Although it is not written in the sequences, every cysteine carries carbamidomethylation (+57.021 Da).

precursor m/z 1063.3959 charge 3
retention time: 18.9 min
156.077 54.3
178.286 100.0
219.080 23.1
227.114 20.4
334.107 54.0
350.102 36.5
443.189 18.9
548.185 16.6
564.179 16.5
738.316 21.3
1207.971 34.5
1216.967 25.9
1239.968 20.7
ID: SMDM[Oxidation]TQPEGEHSAHEGM[Oxidation]EGMDMSHAESAH (0.20); SMDM[Oxidation]TQPEGEHSAHEGMEGM[Oxidation]DMSHAESAH (0.20); SMDM[Oxidation]TQPEGEHSAHEGMEGMDM[Oxidation]SHAESAH (0.15); SMDMTQPEGEHSAHEGM[Oxidation]EGM[Oxidation]DMSHAESAH (0.05)
Observed mass: 3187.166 Da
Assignments for the first candidate: y1 156.077; b2 219.080; y2 227.114; b3 334.107; y4 443.189; b5-H2O 564.179; y7 738.316; y23-CH4SO 2+ 1207.971; y23 2+ 1239.968

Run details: The specimen is from Escherichia coli. Sample details: run type: fraction series; strain: K12; material: affinity pull-down eluate from cell lysate; genotype: SPA-tagged yacL; treatment: anti-FLAG pull-down, bait YacL; extract: sulfo-SDA crosslinked tryptic peptides, peptide size exclusion fraction; fraction: SEC fraction 07. Enzyme used for proteolysis: trypsin. The mass spectrometer was Orbitrap Fusion Lumos.